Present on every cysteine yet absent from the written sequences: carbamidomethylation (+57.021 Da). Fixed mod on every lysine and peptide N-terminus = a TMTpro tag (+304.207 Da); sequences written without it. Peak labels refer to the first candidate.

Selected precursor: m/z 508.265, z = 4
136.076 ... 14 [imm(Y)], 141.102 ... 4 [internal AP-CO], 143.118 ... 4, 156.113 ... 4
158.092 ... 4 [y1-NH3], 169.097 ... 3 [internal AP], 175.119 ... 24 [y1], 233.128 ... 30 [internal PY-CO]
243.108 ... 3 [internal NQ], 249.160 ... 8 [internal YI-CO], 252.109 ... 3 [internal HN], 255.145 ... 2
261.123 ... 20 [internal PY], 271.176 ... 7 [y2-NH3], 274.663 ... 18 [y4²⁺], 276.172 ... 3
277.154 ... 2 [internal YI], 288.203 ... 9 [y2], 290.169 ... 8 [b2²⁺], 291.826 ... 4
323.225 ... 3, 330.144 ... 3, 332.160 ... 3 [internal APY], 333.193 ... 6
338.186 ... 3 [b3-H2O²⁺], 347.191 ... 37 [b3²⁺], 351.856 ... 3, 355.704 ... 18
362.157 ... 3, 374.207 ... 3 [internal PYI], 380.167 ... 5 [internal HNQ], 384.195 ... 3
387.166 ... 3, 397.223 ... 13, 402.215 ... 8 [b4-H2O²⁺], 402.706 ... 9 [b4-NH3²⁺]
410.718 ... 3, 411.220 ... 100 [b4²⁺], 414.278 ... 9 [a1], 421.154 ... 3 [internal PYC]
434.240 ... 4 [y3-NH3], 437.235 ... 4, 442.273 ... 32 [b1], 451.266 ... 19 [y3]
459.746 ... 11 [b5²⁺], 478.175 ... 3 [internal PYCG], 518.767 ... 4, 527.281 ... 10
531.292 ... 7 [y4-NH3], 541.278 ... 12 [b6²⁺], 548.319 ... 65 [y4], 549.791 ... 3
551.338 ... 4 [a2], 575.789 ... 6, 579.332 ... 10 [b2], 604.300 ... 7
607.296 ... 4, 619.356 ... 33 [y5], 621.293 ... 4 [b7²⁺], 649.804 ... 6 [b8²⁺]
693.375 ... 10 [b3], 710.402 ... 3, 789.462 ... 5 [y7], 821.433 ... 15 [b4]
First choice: HHNQPYCGIAPYIR
Posterior probability: 0.99
Lower-ranked matches: none found
Modifications: only the fixed ones; Bond coverage: 13 of 13; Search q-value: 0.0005; Source protein: U1 small nuclear ribonucleoprotein 70 kDa (Snrnp70, Q62376); Location: 33-46; Protein's organism: Mus musculus; Observed mass: 2029.031 Da

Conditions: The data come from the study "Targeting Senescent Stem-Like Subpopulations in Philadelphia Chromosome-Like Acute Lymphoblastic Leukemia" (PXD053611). organism=Mus musculus. Experimental condition: run type: fraction series; material: leukemia cells from xenograft; health: CRLF2-rearranged Ph-like B-cell acute lymphoblastic leukemia; treatment: ruxolitinib in vivo; extract: TiO2 phosphopeptide enrichment; mixed channels: ruxolitinib 0, 3, 7, 28, 56 days in two xenograft models; fraction: 2. The digesting enzyme was trypsin. Fragment spectra were generated by HCD and measured on Q Exactive HF.